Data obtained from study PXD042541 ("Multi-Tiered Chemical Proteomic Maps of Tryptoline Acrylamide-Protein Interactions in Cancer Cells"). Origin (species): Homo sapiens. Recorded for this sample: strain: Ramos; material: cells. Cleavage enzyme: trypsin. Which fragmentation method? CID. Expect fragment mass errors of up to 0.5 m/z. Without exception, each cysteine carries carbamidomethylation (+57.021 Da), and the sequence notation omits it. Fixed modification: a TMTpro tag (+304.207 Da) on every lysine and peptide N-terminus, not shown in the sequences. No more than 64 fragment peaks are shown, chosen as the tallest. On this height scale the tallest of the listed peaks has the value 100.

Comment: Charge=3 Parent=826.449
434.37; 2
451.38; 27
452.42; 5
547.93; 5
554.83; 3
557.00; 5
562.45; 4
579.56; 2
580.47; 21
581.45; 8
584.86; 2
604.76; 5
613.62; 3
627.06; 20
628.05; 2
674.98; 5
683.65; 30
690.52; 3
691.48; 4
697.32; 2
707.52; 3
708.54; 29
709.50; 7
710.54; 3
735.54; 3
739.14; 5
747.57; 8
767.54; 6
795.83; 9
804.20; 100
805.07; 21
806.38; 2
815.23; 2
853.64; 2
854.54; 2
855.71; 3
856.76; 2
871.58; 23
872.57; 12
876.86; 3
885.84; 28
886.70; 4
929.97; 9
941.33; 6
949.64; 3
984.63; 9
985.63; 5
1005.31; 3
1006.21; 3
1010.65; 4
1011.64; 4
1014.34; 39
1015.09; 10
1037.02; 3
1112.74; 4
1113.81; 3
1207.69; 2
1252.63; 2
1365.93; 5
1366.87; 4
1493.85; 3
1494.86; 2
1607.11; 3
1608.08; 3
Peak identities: 451.38: y1 | 452.42: y1 isotope | 557.00: y6++ | 562.45: y2-H2O | 580.47: y2 | 613.62: y7++ | 627.06: b8++ | 683.65: b9++ | 690.52: y3-H2O | 691.48: y3-NH3 | 708.54: y3 | 709.50: y3 isotope | 747.57: b10++ | 767.54: b4 | 804.20: b11++ | 854.54: y4-NH3 | 871.58: y4 | 872.57: y4 isotope | 885.84: b12++ | 984.63: y5 | 985.63: y5 isotope | 1010.65: b6 | 1014.34: b14++ | 1112.74: y6 | 1113.81: y6 isotope | 1252.63: b8 | 1365.93: b9 | 1366.87: b9 isotope | 1493.85: b10 | 1494.86: b10 isotope
Assignment: EFSVNENQLQLYQEK
Posterior probability: 99%
Elemental formula: C98[13C]14H175N23[15N]4O35; Calculated mass: 2476.3095 Da; Bonds covered: 9 of 14; Protein: 1-phosphatidylinositol 4,5-bisphosphate phosphodiesterase gamma-2 (PLCG2, P16885); Species: Homo sapiens; Order taken from the database: E1-V4, N5-E6, N7-Q8